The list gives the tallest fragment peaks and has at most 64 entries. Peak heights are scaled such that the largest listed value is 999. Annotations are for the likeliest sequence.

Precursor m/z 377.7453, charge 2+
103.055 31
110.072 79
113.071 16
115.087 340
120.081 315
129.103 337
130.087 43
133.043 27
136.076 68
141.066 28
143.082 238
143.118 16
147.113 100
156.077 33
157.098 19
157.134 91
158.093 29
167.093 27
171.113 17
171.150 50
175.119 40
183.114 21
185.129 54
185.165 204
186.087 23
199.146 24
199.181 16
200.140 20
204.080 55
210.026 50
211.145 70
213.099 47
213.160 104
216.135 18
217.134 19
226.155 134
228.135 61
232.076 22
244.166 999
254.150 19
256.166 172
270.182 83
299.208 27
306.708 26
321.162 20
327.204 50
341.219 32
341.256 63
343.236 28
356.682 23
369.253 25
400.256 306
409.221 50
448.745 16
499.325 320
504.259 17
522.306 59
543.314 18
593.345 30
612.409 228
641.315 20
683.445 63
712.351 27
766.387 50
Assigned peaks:
mz,ion
115.087,a2
129.103,y1-H2O
130.087,y1-NH3
143.082,b2
147.113,y1
157.098,int(VG)
157.134,int(AL-CO)
185.129,int(AL)
185.165,int(LV-CO)
213.160,int(LV)
226.155,y2-H2O
244.166,y2
254.150,int(GVP)
256.166,b3
270.182,int(LVG)
306.708,y6 2+
341.219,int(ALVG)
343.236,y3
369.253,int(LVGV)
400.256,y4
499.325,y5
612.409,y6
683.445,y7
Proposed peptide: AALVGVPK (0.99)
Molecular formula: C35H63N9O9
Cleavages seen: 7 of 7
Protein's organism: Plasmodium falciparum
Measured neutral mass: 753.476 Da

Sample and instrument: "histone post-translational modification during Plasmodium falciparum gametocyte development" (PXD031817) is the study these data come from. Species of origin: Plasmodium falciparum 3D7. Experimental condition: strain: 3D7; material: gametocytes; extract: acid-extracted histones, in-gel digest. The protease used was trypsin. Mass spectrometer: Q Exactive Plus.